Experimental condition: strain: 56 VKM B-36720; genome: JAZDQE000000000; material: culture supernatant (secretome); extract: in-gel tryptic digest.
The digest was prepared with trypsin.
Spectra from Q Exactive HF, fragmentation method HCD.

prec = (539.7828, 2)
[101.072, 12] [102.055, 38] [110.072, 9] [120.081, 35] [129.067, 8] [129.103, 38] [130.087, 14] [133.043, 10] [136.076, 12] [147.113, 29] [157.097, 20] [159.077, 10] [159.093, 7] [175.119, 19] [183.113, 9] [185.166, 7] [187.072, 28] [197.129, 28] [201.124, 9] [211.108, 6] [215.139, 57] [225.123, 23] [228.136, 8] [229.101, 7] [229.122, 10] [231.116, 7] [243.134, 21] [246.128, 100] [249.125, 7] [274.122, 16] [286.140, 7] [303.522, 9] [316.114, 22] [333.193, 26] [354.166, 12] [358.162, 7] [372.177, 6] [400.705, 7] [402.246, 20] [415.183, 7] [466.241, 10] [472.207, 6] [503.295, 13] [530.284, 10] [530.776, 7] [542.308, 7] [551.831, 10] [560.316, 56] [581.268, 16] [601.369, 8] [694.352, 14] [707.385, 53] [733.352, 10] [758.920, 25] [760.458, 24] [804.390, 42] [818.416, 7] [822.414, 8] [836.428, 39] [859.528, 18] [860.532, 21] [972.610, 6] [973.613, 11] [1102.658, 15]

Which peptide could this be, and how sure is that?
ELEFGTGGLR
Confidence: very high, 99%

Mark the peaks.
a1 102.055, Imm-F 120.081, y1 175.119, a2 215.139, b2-H2O 225.123, GGL internal 228.136, b2 243.134, b3-H2O 354.166, b3 372.177, y4 402.246, y5 503.295, precursor-H2O^2 530.776, y6-H2O 542.308, y6 560.316, y7 707.385, y8-H2O 818.416, y8 836.428

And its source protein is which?
Phosphoglucomutase (DFP98_107159, A0A3D9KBZ7, Cohnella phaseoli), residues 44 to 53 (not unique: other genes encoding it, 1).